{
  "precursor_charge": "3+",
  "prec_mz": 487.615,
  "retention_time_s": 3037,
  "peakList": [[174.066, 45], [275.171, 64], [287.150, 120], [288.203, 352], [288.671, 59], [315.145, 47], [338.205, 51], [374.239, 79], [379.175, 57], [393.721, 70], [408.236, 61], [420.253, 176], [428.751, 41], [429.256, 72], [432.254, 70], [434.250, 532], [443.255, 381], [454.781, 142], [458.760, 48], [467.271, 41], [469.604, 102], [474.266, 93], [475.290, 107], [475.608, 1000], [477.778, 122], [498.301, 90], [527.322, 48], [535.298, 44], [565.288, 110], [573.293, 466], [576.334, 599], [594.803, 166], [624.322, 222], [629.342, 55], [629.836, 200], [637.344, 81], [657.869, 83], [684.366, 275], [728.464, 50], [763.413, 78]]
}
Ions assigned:
y3	275.171
y6++	288.671
y7++	338.205
y4	374.239
b8++	393.721
y9-H2O++	408.236
b9-H2O++	434.250
b9++	443.255
y10-H2O++	458.760
y5	475.290
b5	527.322
b11-H2O++	535.298
y6	576.334
b14++	657.869
Match: KLDVATGTVTTVAGK
Certainty: secure, 99%
Could also be: none close
Mods: none
Bond coverage: 7 of 14

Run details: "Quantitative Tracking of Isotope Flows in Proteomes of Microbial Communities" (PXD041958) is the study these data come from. The sample: organism: acid mine drainage microbial community; material: biofilm; time: time point 0; setting: laboratory bioreactor, 40 °C, aerobic. Digestion enzyme: trypsin. Precursors were fragmented using CID; instrument: LTQ Orbitrap Velos.